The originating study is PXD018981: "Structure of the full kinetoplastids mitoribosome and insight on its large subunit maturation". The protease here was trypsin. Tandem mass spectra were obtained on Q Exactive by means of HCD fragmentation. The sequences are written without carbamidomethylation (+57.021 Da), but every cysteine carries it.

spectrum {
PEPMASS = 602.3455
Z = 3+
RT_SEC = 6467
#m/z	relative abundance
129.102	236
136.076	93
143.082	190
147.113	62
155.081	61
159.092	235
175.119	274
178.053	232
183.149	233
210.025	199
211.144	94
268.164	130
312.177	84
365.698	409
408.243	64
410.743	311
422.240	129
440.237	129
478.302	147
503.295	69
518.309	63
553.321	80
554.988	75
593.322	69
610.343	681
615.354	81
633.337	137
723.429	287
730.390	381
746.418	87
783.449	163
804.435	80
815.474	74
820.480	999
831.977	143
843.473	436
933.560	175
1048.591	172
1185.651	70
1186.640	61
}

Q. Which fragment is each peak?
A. 175.119: y1; 312.177: y2; 440.237: y3; 553.321: y4; 610.343: y5; 723.429: y6; 820.480: y7; 410.743: y7++; 933.560: y8; 1048.591: y9; 1185.651: y10; 593.322: y10++; 783.449: y14++; 831.977: y15++; 554.988: y15+++; 143.082: b2; 155.081: int(PG); 183.149: int(LP-CO); 211.144: int(LP); 268.164: int(PGL); 478.302: int(PPGLL); 518.309: int(PGLLH); 633.337: int(PGLLHD)

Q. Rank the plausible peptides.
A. AAPPGLLHDLPLGLQHR (0.99)